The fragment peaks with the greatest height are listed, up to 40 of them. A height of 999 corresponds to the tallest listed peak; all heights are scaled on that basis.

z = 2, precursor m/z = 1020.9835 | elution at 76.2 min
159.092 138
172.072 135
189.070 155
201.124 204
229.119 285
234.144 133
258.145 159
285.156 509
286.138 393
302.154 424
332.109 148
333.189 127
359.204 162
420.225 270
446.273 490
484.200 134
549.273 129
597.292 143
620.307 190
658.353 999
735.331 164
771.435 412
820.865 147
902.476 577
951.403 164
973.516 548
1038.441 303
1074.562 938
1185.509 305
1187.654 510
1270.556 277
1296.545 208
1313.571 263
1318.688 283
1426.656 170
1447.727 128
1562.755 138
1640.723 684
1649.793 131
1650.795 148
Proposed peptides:
  VEYSDEMLTAMLPDIASR (confident, 99%)
Modified residues: none | Elemental formula: C87H141N21O31S2 | Monoisotopic mass: 2039.9544 Da | Measured neutral mass: 2039.952 Da | Order taken from the database: V1-E2, P13-D14, A16-R18
Ions assigned: 201.124 is a2, 229.119 is b2, 332.109 is SDE internal, 333.189 is y3, 446.273 is y4, 658.353 is y6, 771.435 is y7, 902.476 is y8, 973.516 is y9, 1074.562 is y10, 1187.654 is y11, 1318.688 is y12, 1447.727 is y13, 1562.755 is y14, 1649.793 is y15, 1650.795 is y15 M+1

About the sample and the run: Peptides were generated by digestion with trypsin. Fragmentation type: HCD.